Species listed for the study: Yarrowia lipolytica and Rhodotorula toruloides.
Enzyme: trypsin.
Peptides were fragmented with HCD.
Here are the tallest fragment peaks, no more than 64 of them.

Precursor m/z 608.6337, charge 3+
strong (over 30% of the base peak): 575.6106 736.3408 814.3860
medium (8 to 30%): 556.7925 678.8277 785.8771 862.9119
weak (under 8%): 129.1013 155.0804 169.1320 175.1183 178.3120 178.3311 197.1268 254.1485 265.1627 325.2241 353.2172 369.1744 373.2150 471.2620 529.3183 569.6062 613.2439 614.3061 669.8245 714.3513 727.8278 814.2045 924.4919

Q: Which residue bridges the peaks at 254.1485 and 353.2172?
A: The peaks are 99.0687 apart, matching valine (V) with residue mass 99.0684.

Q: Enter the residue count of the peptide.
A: 17 residues.

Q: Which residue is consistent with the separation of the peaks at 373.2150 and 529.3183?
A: A difference of 156.1033 is observed; it matches arginine (R), residue mass 156.1011.

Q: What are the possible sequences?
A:
1) VPGVDEDGNPISDRPTR - 0.99

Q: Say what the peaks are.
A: 155.0804: int. PG, 169.1320: a2, 175.1183: y1, 197.1268: b2, 254.1485: b3, 265.1627: y4²⁺, 325.2241: a4, 353.2172: b4, 369.1744: int. PGVD, 373.2150: y3, 471.2620: y8²⁺, 529.3183: y4, 556.7925: y10²⁺, 575.6106: y16³⁺, 613.2439: int. PGVDED, 614.3061: y11²⁺, 669.8245: y12-H2O²⁺, 678.8277: y12²⁺, 714.3513: y6-NH3, 727.8278: y13-NH3²⁺, 736.3408: y13²⁺, 785.8771: y14²⁺, 814.3860: y15²⁺, 862.9119: y16²⁺, 924.4919: y8-NH3